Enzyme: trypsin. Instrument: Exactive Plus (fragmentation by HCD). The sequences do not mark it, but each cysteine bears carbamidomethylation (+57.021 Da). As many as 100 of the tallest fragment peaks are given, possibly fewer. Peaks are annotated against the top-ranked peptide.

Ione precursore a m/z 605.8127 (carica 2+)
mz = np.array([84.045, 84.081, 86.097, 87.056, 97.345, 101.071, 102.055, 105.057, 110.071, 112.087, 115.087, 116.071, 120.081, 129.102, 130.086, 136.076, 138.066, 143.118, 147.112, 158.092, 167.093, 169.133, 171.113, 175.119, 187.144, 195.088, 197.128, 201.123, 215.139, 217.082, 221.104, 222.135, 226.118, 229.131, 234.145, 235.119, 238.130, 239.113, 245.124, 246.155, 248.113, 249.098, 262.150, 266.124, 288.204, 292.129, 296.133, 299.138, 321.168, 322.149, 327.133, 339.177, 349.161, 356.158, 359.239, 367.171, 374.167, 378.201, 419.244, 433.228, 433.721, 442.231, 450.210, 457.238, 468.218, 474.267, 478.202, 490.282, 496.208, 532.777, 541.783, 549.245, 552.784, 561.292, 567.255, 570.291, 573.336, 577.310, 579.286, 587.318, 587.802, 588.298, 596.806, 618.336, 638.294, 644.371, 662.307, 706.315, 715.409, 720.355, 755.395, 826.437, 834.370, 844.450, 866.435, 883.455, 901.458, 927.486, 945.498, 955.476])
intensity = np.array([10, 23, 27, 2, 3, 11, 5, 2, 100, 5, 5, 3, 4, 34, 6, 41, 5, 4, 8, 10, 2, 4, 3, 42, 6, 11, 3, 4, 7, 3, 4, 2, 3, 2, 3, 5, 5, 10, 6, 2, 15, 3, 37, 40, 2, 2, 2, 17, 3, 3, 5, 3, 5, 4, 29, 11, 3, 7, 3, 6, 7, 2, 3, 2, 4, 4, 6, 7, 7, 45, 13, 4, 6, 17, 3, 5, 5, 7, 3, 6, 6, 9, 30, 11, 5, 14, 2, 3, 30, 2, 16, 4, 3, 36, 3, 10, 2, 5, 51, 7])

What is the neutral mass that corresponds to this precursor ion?
Result 1209.611 Da; calc: (m/z − 1.00728) × 2.

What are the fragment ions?
y(1) +R	175.119
y(2) +A	246.155
y(3) +L	359.239
y(4) +D	474.267
y(5) +V	573.336
y(6) +A	644.371
y(7) +A	715.409
y(8) +E	844.450
y(9) +T	945.498
y(10)(2+) +H	541.783
y(11)(2+) +G	570.291
b(3) +AGH	266.124
b(4) +T	367.171
b(6) +EA	567.255
b(7) +A	638.294
y(1)-NH3	158.092
y(2)-NH3	229.131
y(4)-NH3	457.238
y(8)-H2O	826.437
y(9)-H2O	927.486
y(10)-H2O(2+)	532.777
y(11)-H2O(2+)	561.292
b(3)-H2O	248.113
b(4)-H2O	349.161
b(5)-H2O	478.202
b(6)-H2O	549.245
b(9)-H2O	834.370
a(2)	101.071
a(3)	238.130
a(4)	339.177
precursor-H2O(2+)	596.806
int(AV-CO)	143.118
int(GH-CO)	167.093
int(AV)	171.113
int(GH)	195.088
int(HT-H2O)	221.104
int(HT)	239.113
int(GHT)	296.133
E-H2O immonium	84.045
L/I immonium	86.097
E immonium	102.055
H immonium	110.071
R-NH3 immonium	112.087

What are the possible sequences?
AGHTEAAVDLAR
Est. probability: 0.99

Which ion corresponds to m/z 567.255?
The signal at m/z 567.255 corresponds to b(6), namely the first 6 residues (AGHTEA), charge 1+.